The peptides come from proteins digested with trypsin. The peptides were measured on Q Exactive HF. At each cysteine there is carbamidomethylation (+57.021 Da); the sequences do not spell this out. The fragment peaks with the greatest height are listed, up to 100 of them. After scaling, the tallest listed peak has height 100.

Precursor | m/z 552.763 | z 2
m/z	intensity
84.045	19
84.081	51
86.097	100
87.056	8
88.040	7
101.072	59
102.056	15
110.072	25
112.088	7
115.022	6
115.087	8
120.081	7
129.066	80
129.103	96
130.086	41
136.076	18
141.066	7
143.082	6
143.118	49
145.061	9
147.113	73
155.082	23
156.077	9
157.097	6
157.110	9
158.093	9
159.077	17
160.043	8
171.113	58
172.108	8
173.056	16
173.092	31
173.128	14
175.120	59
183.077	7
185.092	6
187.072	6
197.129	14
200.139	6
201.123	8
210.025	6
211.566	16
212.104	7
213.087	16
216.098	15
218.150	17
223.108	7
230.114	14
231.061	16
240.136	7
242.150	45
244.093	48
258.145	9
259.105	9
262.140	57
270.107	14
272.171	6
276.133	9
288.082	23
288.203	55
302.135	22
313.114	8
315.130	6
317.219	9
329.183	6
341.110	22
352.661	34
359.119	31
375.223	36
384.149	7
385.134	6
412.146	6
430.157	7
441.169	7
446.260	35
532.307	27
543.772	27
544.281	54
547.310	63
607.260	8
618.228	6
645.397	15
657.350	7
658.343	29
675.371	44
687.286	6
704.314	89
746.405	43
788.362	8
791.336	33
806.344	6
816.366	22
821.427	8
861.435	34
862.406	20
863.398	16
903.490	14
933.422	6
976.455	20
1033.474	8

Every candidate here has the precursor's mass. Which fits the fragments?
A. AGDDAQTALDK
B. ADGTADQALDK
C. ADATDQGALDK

Result: A, AGDDAQTALDK.

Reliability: 0.99
Fragment ions:
86.097 L/I immonium
129.103 y1-H2O
129.066 b2
147.113 y1
547.310 y5
101.072 a2
262.140 y2
84.081 K-NH3 immonium
244.093 b3
675.371 y6
746.405 y7
130.086 y1-NH3
375.223 y3
446.260 y4
861.435 y8
359.119 b4
658.343 y6-NH3
288.082 int. GDD
341.110 b4-H2O
976.455 y9
84.045 Q-NH3 immonium
216.098 a3
1033.474 y10
430.157 b5
88.040 D immonium
657.350 y6-H2O
315.130 int. DAQ
329.183 y6-H2O²⁺
412.146 b5-H2O